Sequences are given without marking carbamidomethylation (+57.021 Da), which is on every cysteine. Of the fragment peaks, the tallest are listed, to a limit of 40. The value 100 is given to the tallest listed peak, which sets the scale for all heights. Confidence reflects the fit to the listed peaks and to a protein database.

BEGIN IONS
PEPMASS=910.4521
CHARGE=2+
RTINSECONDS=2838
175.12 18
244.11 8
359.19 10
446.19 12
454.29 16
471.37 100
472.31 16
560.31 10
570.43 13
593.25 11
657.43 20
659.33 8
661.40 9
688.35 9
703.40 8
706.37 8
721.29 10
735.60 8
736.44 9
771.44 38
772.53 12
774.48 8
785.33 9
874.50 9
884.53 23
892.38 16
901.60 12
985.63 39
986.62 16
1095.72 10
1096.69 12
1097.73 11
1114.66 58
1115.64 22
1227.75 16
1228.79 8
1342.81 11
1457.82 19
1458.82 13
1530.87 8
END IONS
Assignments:
m/z 175.12: y1 +R
m/z 471.37: y4 +PQA
m/z 570.43: y5 +V
m/z 657.43: y6 +S
m/z 771.44: y7 +N
m/z 884.53: y8 +L
m/z 985.63: y9 +T
m/z 1114.66: y10 +E
m/z 1227.75: y11 +I
m/z 1342.81: y12 +D
m/z 1457.82: y13 +D
m/z 593.25: b5
m/z 706.37: b6 +I
m/z 454.29: y4-NH3
m/z 1096.69: y10-H2O
m/z 688.35: b6-H2O
m/z 901.60: precursor-H2O++
m/z 472.31: y4 isotope
m/z 772.53: y7 isotope
m/z 986.62: y9 isotope
m/z 1115.64: y10 isotope
m/z 1228.79: y11 isotope
m/z 1458.82: y13 isotope
Best candidate: FSQDDIETLNSVPQAR
Match confidence: near certain, 99%
Alternatives: none
Modified residues: none; Molecular formula: C77H122N22O29; Calculated monoisotopic mass: 1818.8748 Da; Explained intensity: 75%; Bonds covered: 11 of 15; From protein: Uncharacterized protein (Tb04.1H19.1160, Q584C9); Residues: 441-456; Taxon: Trypanosoma brucei; Residues the ladder does not order: F1-Q3, P13-A15

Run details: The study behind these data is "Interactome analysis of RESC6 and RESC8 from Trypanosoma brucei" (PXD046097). Species: Trypanosoma brucei. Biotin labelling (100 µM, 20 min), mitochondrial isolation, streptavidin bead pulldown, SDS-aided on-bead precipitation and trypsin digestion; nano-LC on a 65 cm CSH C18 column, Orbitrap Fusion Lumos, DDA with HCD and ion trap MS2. Sample details: strain: procyclic form 29-13; material: mitochondrial extract; extract: streptavidin pulldown of biotinylated proteins; genotype: RESC8-TurboID, RESC14 RNAi. Proteins were digested with trypsin. Spectra were recorded on Orbitrap Fusion Lumos using HCD fragmentation. The fragment scans are low resolution (about ±0.5 m/z).